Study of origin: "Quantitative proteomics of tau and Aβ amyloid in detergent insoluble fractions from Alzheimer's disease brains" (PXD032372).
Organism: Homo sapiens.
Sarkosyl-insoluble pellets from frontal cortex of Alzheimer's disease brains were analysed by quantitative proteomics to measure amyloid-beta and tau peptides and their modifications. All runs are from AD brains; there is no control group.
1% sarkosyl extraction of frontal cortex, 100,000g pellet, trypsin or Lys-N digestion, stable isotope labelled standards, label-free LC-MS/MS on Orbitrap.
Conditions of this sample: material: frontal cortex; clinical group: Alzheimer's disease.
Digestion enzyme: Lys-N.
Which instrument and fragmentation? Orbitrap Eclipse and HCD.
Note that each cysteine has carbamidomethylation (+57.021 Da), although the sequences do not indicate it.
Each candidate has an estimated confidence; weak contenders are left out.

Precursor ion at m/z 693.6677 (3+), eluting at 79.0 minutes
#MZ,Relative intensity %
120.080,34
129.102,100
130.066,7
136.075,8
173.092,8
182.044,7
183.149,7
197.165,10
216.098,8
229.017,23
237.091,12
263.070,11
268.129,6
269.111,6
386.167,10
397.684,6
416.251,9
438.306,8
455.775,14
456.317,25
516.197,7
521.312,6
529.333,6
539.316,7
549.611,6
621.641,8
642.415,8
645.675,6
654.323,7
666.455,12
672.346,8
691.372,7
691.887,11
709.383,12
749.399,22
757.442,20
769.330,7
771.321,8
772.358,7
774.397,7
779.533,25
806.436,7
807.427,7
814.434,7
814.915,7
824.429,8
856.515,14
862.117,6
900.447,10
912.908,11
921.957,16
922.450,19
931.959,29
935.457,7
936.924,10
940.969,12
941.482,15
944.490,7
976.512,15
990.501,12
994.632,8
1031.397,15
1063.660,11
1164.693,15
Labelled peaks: y2 +M[Oxidation]A (237.091); b4 (416.251); b5 +L (529.333); b6 +L (642.415); b7 +D (757.442); b8 +V (856.515); b12++ (691.887); b13++ +D (749.399); b16++ +ETD (921.957); y2-CH4SO (173.092); y9-CH4SO (1031.397); b10-H2O (1063.660)
Best match: KSSILLDVKPWDDETDM[Oxidation]A
Estimated probability: 90%
Also possible: none
Mods: oxidation on M17
Precursor mass error: -3.1 ppm
Intensity explained: 19%
Bonds covered: 8 of 17
Observed mass: 2077.981 Da